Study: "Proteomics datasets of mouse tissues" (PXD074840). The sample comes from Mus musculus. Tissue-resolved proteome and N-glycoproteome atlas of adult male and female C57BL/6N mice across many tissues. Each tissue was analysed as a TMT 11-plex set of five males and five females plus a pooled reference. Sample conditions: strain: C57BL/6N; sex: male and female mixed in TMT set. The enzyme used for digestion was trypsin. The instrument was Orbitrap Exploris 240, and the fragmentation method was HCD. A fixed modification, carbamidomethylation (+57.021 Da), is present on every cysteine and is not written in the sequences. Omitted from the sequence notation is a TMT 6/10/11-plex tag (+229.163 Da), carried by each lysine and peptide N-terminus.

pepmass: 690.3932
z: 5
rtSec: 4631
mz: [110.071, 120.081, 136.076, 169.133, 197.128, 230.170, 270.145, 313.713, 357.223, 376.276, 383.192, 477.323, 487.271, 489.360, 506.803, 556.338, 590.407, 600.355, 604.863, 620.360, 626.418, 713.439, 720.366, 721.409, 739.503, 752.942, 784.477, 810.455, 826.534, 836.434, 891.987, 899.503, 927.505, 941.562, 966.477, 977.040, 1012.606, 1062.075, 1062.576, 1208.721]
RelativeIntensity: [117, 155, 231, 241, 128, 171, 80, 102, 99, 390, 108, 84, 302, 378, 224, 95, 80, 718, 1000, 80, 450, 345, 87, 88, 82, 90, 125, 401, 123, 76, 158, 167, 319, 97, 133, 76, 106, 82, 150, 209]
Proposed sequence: GAEILADTFKDYAVSTVPVADSLHLK
Confidence: almost certain, 99%
Calculated monoisotopic mass: 3446.9270 Da | Intensity explained: 92% | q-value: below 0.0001 | Organism: Mus musculus
What each peak is: imm H 110.071; imm F 120.081; imm Y 136.076; internal-VP-CO 169.133; internal-VP 197.128; cleaved tag 230.170; y3++ 313.713; y1 376.276; internal-PVAD 383.192; b3 487.271; y2 489.360; y7++ 506.803; y8++ 556.338; b4 600.355; y9++ 604.863; internal-FKD 620.360; y3 626.418; b5 713.439; internal-DTFK 721.409; y4 739.503; b10++ 752.942; b6 784.477; b11++ 810.455; y5 826.534; b12++ 891.987; b7 899.503; b13++ 927.505; y6 941.562; b14++ 977.040; y7 1012.606; b16-H2O++ 1062.075; b16-NH3++ 1062.576; y9 1208.721